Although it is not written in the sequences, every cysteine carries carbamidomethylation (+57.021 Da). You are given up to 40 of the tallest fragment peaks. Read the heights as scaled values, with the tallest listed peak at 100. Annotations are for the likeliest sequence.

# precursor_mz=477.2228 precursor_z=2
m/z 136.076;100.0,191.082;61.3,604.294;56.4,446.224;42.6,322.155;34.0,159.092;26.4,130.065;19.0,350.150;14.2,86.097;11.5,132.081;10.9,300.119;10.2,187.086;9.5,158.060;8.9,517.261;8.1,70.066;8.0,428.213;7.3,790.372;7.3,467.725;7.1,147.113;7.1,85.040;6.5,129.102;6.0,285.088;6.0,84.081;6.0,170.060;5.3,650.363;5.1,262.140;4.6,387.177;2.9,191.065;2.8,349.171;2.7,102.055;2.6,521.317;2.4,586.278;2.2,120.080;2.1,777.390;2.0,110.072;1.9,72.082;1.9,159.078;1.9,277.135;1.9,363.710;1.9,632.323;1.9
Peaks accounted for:
147.113 → y1 +K
262.140 → y2 +D
349.171 → y3 +S
446.224 → y4 +P
517.261 → y5 +A
604.294 → y6 +S
790.372 → y7 +W
350.150 → b2 +YW
129.102 → y1-18
428.213 → y4-18
586.278 → y6-18
387.177 → y7-17^2+
322.155 → a2
159.078 → int(SA)
300.119 → int(PSD)
70.066 → imm(P)
84.081 → imm(K-17)
136.076 → imm(Y)
159.092 → imm(W)
Matches: {"YWSAPSDK": "99%"}
Calculated mass: 952.4290 Da
Bonds covered: 7 of 7
Protein: DNA repair nuclease/redox regulator APEX1 (APEX1, P27695)
Location: 118-125
Observed mass: 952.431 Da

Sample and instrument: Taxonomy: Homo sapiens. Recorded for this sample: material: peripheral blood mononuclear cell nuclear extract; treatment: none (nuclear proteome); extract: nuclear extract, FASP digest; method: label-free, SAX fractionation; fraction: SAX pH 6. Tandem mass spectra were obtained by HCD.